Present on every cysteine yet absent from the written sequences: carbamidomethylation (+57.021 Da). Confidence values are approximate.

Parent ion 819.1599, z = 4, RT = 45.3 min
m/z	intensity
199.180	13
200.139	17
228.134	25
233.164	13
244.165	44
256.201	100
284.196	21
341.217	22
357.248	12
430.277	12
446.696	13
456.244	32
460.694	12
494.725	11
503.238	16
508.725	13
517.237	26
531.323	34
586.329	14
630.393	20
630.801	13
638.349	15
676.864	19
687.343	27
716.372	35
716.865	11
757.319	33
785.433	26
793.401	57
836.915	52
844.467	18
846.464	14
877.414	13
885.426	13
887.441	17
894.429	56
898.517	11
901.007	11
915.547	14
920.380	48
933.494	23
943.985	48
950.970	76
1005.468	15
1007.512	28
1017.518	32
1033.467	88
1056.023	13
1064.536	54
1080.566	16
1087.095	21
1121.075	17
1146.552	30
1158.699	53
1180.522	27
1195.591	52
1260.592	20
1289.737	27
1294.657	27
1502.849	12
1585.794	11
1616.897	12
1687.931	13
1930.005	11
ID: GERNGNEYLINLIDSPGHVDFSSEVTAALR [firm]
Molecular formula: C141H221N41O49; Calculated mass: 3272.6062 Da; Precursor error: +1.3 ppm; Bonds covered: 17 of 29; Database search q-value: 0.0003; Precursor neutral mass: 3272.610 Da; Order taken from the database: G1-E7, P16-H18, S23-E24, A27-R30
Ion assignments:
199.180	13	?
200.139	17	IN-CO internal
228.134	25	IN internal
233.164	13	?
244.165	44	?
256.201	100	?
284.196	21	?
341.217	22	LIN internal
357.248	12	?
430.277	12	y4
446.696	13	?
456.244	32	NLID internal
460.694	12	b8 2+
494.725	11	?
503.238	16	?
508.725	13	b9-NH3 2+
517.237	26	b9 2+
531.323	34	y5
586.329	14	?
630.393	20	y6
630.801	13	b11 2+
638.349	15	?
676.864	19	?
687.343	27	b12 2+
716.372	35	?
716.865	11	?
757.319	33	b7
785.433	26	?
793.401	57	y15 2+
836.915	52	y16 2+
844.467	18	?
846.464	14	y8
877.414	13	?
885.426	13	y17-H2O 2+
887.441	17	?
894.429	56	y17 2+
898.517	11	?
901.007	11	?
915.547	14	?
920.380	48	b8
933.494	23	y9
943.985	48	?
950.970	76	y18 2+
1005.468	15	a9
1007.512	28	y19 2+
1017.518	32	?
1033.467	88	b9
1056.023	13	y20-NH3 2+
1064.536	54	y20 2+
1080.566	16	y10
1087.095	21	?
1121.075	17	y21 2+
1146.552	30	b10
1158.699	53	?
1180.522	27	?
1195.591	52	y11
1260.592	20	b11
1289.737	27	?
1294.657	27	y12
1502.849	12	?
1585.794	11	y15
1616.897	12	?
1687.931	13	?
1930.005	11	?

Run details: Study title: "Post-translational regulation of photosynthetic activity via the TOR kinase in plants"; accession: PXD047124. Species sampled: Nicotiana benthamiana. Experimental condition: material: leaf; treatment: vehicle (DMSO). Protease: trypsin. Which instrument and fragmentation? Q Exactive and HCD.